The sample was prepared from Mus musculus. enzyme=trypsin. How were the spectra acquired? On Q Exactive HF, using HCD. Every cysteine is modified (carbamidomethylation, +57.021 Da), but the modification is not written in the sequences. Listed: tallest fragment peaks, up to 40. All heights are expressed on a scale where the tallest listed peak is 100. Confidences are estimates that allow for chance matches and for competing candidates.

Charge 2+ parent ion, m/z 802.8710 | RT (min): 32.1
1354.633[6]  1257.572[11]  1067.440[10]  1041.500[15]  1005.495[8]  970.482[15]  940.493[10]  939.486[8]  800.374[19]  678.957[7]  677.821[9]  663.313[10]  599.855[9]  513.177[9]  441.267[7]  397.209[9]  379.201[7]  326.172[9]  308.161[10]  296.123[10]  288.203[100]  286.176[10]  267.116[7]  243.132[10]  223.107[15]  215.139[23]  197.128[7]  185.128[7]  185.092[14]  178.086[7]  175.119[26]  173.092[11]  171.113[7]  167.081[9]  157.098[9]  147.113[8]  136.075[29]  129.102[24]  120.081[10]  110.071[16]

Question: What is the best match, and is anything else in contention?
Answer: YSPSEAGLHEMDIR - near certain, 99%

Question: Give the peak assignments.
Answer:
* 110.071 = immonium H
* 136.075 = immonium Y
* 157.098 = internal-SP-CO
* 167.081 = internal-SP-H2O
* 171.113 = internal-GL
* 175.119 = y1
* 185.092 = internal-SP
* 223.107 = a2
* 288.203 = y2
* 513.177 = internal-HEMD
* 663.313 = y5
* 677.821 = y12^2+
* 800.374 = y6
* 970.482 = y8
* 1041.500 = y9
* 1257.572 = y11
* 1354.633 = y12

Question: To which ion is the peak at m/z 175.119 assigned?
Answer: m/z 175.119 is labelled y1, which refers to the last residue (R), charge 1+.

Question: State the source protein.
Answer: Filamin-A (Flna, Q8BTM8), residues 1832 to 1845.

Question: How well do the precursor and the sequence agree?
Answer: Theoretical m/z = 802.8723, thus error = -1.6 ppm.

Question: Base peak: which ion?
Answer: The peak at m/z 288.203 is assigned to y2, which represents the last 2 residues (IR), charge 1+.